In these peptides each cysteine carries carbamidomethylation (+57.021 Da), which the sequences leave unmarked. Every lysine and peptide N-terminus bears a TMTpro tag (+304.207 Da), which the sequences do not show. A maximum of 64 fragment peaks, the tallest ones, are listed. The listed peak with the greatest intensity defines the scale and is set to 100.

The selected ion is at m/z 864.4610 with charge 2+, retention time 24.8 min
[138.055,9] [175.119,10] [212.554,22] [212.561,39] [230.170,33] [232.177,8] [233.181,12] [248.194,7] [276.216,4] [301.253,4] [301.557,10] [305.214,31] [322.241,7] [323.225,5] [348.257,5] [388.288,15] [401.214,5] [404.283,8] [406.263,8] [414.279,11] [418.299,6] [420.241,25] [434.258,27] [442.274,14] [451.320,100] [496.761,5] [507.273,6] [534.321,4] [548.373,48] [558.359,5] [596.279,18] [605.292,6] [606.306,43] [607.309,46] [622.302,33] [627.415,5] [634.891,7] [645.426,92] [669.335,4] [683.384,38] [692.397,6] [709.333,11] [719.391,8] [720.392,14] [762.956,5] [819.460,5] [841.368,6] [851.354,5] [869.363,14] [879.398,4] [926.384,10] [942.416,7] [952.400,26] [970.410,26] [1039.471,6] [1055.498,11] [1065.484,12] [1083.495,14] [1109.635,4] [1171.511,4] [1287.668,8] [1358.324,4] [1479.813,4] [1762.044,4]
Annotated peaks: y(1) at 451.320, y(2) at 548.373, y(3) at 645.426, b(1) at 420.241, b(2) at 507.273, b(3) at 622.302, b(4) at 709.333, b(5) at 869.363, b(6) at 970.410, b(7) at 1083.495, y(3)-H2O at 627.415, b(5)-H2O at 851.354, b(6)-H2O at 952.400, b(7)-H2O at 1065.484, a(5) at 841.368, a(6) at 942.416, a(7) at 1055.498, whole tag at 305.214
Proposed peptide: DSDSCTIPPK (confidence 99%)
PTMs: only the fixed ones
Formula: C61[13C]14H124N14[15N]4O25S
Monoisotopic mass: 1726.9057 Da
Precursor mass error: +1.0 ppm
Cleavages seen: 9 of 9
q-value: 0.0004
Neutral mass: 1726.907 Da

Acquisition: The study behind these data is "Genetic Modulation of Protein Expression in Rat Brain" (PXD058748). The sample comes from Rattus norvegicus. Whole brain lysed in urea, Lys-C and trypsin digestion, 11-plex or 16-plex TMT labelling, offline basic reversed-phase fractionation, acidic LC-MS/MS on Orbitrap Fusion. The sample: material: whole brain. The digest was prepared with trypsin. Data were collected with HCD fragmentation on Orbitrap Fusion.